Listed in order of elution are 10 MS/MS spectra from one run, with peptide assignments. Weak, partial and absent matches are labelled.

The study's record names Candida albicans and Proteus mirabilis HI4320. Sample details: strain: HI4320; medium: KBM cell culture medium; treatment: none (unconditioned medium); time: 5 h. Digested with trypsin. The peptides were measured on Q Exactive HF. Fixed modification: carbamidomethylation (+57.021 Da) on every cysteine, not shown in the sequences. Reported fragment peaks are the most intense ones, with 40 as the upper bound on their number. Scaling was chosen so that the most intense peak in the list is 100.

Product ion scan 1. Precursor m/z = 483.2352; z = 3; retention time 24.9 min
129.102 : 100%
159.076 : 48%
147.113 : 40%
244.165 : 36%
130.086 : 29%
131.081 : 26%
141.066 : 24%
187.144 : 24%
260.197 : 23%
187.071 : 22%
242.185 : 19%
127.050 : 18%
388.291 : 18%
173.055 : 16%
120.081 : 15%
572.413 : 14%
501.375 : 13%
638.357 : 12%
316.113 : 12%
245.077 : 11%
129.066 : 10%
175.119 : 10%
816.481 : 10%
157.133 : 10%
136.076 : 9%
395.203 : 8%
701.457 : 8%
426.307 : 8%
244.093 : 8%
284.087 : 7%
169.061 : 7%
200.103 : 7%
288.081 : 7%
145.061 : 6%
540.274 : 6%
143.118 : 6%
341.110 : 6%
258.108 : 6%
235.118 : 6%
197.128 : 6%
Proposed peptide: TGEGDGDDEALKIK
Probability correct: 0.99
Mods: none; Bonds covered: 8 of 13; Species: Proteus mirabilis
Ions assigned:
y1-H2O	129.102
y1-NH3	130.086
a2	131.081
b2-H2O	141.066
y1	147.113
b2	159.076
y2-H2O	242.185
internal GEG	244.093
y2	260.197
internal DGD	288.081
internal DEA	316.113
y3	388.291
internal ALKI	426.307
y4	501.375
y5	572.413
y6	701.457
y7	816.481

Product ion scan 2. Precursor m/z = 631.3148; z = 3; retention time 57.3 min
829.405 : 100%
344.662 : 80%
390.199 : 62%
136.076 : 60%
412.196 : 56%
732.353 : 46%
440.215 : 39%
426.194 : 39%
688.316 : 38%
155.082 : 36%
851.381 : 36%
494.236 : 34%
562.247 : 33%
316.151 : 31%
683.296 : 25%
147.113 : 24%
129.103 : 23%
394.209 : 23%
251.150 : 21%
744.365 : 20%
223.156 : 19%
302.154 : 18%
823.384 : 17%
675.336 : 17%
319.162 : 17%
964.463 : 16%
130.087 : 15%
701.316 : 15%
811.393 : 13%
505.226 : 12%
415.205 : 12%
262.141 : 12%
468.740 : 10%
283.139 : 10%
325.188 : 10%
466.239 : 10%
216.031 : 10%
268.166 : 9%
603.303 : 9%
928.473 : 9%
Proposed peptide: HLNEHGYIVPGLGDAGDK
Probability correct: 0.99
Mods: none; Bonds covered: 15 of 17; Species: Proteus mirabilis
Ions assigned:
y1-H2O	129.103
y1-NH3	130.087
imm. Y	136.076
y1	147.113
internal PG	155.082
a2	223.156
b2	251.150
y2	262.141
internal PGL	268.166
b5(2+)	316.151
y3	319.162
internal PGLG	325.188
b6(2+)	344.662
y4	390.199
y9(2+)	415.205
b7(2+)	426.194
internal PGLGD	440.215
a4	466.239
b4	494.236
y5	505.226
y6	562.247
y7	675.336
b6	688.316
y8	732.353
y9-H2O	811.393
a7	823.384
y9	829.405
b7	851.381
y10	928.473
b8	964.463

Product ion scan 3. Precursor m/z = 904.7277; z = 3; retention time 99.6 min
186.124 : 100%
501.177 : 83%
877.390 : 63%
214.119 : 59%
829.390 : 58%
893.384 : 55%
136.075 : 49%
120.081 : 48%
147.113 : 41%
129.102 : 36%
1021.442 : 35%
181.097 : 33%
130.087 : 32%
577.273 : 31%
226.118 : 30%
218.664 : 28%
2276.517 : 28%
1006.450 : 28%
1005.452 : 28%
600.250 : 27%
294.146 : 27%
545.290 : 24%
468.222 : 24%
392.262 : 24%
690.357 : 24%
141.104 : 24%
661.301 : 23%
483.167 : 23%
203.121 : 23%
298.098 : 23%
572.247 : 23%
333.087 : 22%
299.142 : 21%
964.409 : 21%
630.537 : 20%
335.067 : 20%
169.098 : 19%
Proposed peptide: NVGSFDNNDPTVGSGMVGAPACGDVM(+15.99)K
Probability correct: 0.60
Other contenders: something unlisted (0.40)
Ions assigned:
imm. F	120.081
y1-H2O	129.102
y1-NH3	130.087
y1	147.113
a2	186.124
b2	214.119
internal GAP	226.118
y2	294.146
internal CGD	333.087
internal PACGD	501.177
y6-CH4SO	661.301
y8-CH4SO	829.390
y8	893.384
y9	964.409
y10	1021.442

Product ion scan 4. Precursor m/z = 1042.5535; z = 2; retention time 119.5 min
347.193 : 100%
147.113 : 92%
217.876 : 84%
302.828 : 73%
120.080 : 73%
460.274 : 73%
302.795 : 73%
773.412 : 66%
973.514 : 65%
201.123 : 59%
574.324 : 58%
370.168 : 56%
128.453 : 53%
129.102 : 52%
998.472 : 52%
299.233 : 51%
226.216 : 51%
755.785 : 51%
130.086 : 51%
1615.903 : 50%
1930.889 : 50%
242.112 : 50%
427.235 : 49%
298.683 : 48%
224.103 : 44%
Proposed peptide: VPGSQGTGSGLGLSIAQNLAEK
Probability correct: 0.90
Mods: none; Bonds covered: 7 of 21; Species: Proteus mirabilis
Ions assigned:
y1-H2O	129.102
y1-NH3	130.086
y1	147.113
internal PGS-H2O	224.103
internal PGS	242.112
y3	347.193
internal PGSQ	370.168
y4	460.274
y5	574.324
y7	773.412
y9	973.514
b12	998.472

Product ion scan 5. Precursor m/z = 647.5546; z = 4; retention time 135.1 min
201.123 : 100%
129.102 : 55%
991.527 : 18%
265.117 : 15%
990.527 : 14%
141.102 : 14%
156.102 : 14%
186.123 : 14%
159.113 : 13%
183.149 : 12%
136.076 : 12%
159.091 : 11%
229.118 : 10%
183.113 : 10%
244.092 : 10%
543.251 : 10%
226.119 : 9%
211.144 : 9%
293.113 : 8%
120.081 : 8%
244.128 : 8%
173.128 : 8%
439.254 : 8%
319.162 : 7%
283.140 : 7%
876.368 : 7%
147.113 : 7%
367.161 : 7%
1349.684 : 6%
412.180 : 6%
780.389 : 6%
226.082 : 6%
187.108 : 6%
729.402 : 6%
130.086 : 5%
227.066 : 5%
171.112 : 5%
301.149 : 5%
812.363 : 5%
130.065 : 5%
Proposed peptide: DIQDSVSEDGKPLLDVWM(+15.99)SHGDK
Probability correct: 0.60
Other contenders: something unlisted (0.40)
Ions assigned:
y1-H2O	129.102
y1-NH3	130.086
y1	147.113
imm. W	159.091
a2	201.123
b2	229.118
y2-H2O	244.128
y3-H2O	301.149
y3	319.162
internal PLLD	439.254
y5	543.251
y7-CH4SO	812.363
y7	876.368
y12-CH4SO	1349.684

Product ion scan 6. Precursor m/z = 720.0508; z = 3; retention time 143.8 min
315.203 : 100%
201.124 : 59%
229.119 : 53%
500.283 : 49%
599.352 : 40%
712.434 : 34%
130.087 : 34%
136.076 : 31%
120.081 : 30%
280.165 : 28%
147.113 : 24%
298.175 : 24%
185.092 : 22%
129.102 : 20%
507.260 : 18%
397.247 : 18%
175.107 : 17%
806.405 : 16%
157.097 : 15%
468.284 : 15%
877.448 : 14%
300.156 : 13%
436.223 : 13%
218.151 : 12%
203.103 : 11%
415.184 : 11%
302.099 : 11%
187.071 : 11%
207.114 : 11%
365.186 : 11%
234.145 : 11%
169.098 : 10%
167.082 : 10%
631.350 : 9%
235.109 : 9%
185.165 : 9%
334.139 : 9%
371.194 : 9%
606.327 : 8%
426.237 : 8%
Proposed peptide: TTPSIVAYAQDGEILVGQPAK
Probability correct: 0.90
Mods: none; Bonds covered: 8 of 20; Species: Proteus mirabilis
Ions assigned:
y1-H2O	129.102
y1-NH3	130.087
imm. Y	136.076
y1	147.113
internal VG	157.097
internal PA	169.098
a2	175.107
b2-H2O	185.092
internal GE	187.071
y2-NH3	201.124
b2	203.103
internal AY-CO	207.114
y2	218.151
internal AY	235.109
y3-NH3	298.175
b3	300.156
internal DGE	302.099
y3	315.203
internal PSIV	397.247
y4-NH3	426.237
internal PSIVA	468.284
y5	500.283
y6	599.352
internal PSIVAY	631.350
y7	712.434
Another precursor seems to contribute: VEADFAAEVAAMSK (2+, m/z 719.85): b2 229.119, y2 234.145, y3 365.186, b4 415.184, y4 436.223, y5 507.260, y6 606.327, y8 806.405, y9 877.448

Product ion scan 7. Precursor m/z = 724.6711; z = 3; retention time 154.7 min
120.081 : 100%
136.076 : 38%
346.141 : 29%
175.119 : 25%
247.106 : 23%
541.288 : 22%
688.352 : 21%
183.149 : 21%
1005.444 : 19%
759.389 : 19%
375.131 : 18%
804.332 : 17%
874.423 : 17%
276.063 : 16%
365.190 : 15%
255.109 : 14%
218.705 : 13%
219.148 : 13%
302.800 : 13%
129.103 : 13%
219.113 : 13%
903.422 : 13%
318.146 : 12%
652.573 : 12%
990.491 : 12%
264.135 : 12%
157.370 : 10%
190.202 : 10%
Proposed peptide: QYAALCDVFVMDAFGTAHR
Probability correct: 0.90
Mods: only the fixed ones; Bonds covered: 6 of 18; Species: Proteus mirabilis
Ions assigned:
imm. F	120.081
imm. Y	136.076
y1	175.119
internal AF	219.113
a2	264.135
internal CD	276.063
b3-NH3	346.141
internal CDV	375.131
y5	541.288
y6	688.352
y7	759.389
b7-H2O	804.332
y8	874.423
y9	1005.444

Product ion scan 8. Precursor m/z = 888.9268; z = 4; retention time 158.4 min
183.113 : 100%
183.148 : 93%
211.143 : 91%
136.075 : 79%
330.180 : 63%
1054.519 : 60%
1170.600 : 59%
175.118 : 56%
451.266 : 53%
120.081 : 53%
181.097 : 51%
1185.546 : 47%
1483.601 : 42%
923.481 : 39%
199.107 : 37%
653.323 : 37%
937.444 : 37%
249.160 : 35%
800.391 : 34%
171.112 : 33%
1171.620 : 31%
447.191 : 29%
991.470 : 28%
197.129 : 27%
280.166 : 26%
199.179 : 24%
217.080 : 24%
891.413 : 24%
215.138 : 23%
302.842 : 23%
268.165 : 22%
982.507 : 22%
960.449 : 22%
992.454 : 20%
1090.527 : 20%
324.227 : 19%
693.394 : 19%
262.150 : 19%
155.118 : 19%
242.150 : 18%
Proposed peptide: LLESHLTEMMPIIYTPTVGEACEHFSDIYR
Probability correct: 0.90
Mods: only the fixed ones; Bonds covered: 9 of 29; Species: Proteus mirabilis
Ions assigned:
imm. F	120.081
imm. Y	136.075
y1	175.118
a2	199.179
internal PII	324.227
y3	451.266
y5	653.323
b6	693.394
y6	800.391
b8	923.481
y7	937.444
b9	1054.519
b10	1185.546

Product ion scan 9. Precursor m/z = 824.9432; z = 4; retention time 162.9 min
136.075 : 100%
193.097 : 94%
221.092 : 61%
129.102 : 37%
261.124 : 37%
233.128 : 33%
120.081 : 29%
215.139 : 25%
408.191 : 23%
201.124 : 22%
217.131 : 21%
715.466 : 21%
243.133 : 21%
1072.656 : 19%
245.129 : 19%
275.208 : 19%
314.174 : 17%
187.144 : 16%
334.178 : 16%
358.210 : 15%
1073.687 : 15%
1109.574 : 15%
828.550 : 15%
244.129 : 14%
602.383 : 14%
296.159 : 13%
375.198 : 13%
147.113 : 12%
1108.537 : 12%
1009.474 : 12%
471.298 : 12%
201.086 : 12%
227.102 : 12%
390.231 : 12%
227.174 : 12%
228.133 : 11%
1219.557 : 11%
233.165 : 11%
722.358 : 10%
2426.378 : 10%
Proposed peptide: GYLSPYFINKPETGTAELENPFILLVDKK
Probability correct: 0.90
Mods: none; Bonds covered: 9 of 28; Species: Proteus mirabilis
Ions assigned:
imm. F	120.081
y1-H2O	129.102
imm. Y	136.075
y1	147.113
a2	193.097
internal AE	201.086
internal LS	201.124
internal EL-CO	215.139
internal PF-CO	217.131
b2	221.092
internal PE	227.102
internal IL	227.174
internal IN	228.133
internal PY-CO	233.128
internal EL	243.133
internal DK	244.129
internal PF	245.129
internal PY	261.124
y2	275.208
b3	334.178
internal PFI	358.210
internal FIN	375.198
y3	390.231
internal PYF	408.191
y4-H2O	471.298
y5	602.383
y6	715.466
y7	828.550
y9	1072.656

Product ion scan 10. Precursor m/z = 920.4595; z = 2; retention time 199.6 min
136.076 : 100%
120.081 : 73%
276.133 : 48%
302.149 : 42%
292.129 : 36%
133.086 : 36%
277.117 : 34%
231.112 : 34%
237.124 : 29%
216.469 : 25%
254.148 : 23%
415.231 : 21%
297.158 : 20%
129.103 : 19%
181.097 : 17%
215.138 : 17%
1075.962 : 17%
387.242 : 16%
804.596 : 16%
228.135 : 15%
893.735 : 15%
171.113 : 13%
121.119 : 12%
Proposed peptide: not identified